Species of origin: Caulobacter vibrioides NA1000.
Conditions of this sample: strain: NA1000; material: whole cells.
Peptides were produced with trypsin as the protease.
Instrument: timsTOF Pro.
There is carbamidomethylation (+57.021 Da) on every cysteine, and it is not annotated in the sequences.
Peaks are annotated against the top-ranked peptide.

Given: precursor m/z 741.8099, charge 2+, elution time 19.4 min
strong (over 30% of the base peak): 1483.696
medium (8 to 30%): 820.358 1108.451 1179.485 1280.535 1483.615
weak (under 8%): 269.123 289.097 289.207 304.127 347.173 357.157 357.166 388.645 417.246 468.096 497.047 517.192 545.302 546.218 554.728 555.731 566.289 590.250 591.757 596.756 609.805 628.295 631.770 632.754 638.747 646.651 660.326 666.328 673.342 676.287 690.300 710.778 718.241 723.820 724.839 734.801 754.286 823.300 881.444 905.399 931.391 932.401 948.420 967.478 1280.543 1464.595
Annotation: y3 (417.246), y4 (545.302), y5 (660.326), y6 (820.358), y7 (948.420), y8 (1108.451), y8++ (554.728), y9 (1179.485), y9++ (590.250), y10 (1280.535), y11++ (676.287), b3 (304.127), b7 (823.300), y7-NH3 (931.391), y8-NH3++ (546.218), y10-H2O++ (631.770), b4-H2O (357.157), b5-H2O (517.192)
Candidate peptides: {"MATACQCDQELR": 0.99}
PTMs: only the fixed ones | Molecular formula: C56H95N19O22S3 | Backbone bonds with an ion: 9 of 11 | Protein match: Transcription initiation protein (CCNA_02311, A0A0H3C9H9) | Residues: 93-104 | Species: Caulobacter vibrioides